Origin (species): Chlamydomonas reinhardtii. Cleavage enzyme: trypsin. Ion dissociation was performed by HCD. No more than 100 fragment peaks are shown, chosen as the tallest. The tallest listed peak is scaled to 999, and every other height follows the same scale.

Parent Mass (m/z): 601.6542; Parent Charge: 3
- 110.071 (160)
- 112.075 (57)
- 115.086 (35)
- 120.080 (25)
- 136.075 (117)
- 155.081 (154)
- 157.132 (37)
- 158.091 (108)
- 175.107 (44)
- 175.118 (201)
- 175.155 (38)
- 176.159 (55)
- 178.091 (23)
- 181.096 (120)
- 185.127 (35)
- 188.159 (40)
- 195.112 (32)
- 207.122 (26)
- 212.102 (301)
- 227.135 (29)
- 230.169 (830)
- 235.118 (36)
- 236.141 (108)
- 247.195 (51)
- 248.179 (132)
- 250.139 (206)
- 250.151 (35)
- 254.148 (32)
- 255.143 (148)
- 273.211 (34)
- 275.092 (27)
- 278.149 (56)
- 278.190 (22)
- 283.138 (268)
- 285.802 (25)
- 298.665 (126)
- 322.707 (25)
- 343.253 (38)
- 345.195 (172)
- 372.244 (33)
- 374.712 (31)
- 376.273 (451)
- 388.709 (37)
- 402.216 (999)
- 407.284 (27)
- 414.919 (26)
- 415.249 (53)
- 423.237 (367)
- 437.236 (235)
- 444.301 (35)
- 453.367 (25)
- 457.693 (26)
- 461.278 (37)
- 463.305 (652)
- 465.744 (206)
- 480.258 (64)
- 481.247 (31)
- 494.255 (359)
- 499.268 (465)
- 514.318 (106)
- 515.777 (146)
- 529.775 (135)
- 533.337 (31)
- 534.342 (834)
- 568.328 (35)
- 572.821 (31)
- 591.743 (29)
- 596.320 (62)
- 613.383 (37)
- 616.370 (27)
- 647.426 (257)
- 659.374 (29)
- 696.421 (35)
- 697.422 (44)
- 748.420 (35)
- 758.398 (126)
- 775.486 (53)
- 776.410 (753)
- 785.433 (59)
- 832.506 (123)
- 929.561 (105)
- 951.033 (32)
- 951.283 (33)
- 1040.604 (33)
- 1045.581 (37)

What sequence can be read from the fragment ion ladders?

Precursor m/z 601.6542 at 3+ works out to 1801.941 Da neutral mass.

y-ion series, C-terminus onward, starting at 19.018 (water plus a proton):
y1 376.273: +357.255 = K(+229.16)
y2 463.305: +87.032 = S
y3 534.342: +71.037 = A
y4 647.426: +113.084 = L/I
y(n) 775.486: +128.060 = perhaps Q, or A + G (order unknown)
y(n) 832.506: +57.020 = G
y(n) 929.561: +97.055 = P
From the last y ion to the whole peptide (MH+): 873.39 = a gap (residues unknown)

b ladder as read from the N-terminus, with a proton (1.007) as the base:
b1 345.195: +344.188 = D with the terminal +229.16
b2 402.216: +57.021 = G
b3 499.268: +97.052 = P
b4 596.320: +97.052 = P

Between the cleavages of b 596.320 and y 929.561, by the precursor mass: 278.07 = perhaps D + Y, or M + M(+15.99) (order unknown)

Together the steps give [+229.1629]-DGPP<278.07>PG<128.060>LASK[+229.1629], with each open stretch written as its mass. Leu and Ile weigh the same, so both are written L.

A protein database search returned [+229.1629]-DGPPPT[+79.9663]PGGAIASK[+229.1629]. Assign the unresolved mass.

278.07: PT[+79.9663], 278.067 by calculation
128.060: GA, 128.059 by calculation
Peptide mass: 1801.938 Da (calculated).

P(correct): 0.99
Marked peaks:
155.081: internal GP
157.132: internal AI-CO
185.127: internal AI
195.112: internal PP
212.102: internal PGG
230.169: whole tag
283.138: internal PGGA
345.195: b1
376.273: y1
402.216: b2
463.305: y2
499.268: b3
534.342: y3
568.328: a4
596.320: b4
647.426: y4
775.486: y6
776.410: b6-H3PO4
832.506: y7
929.561: y8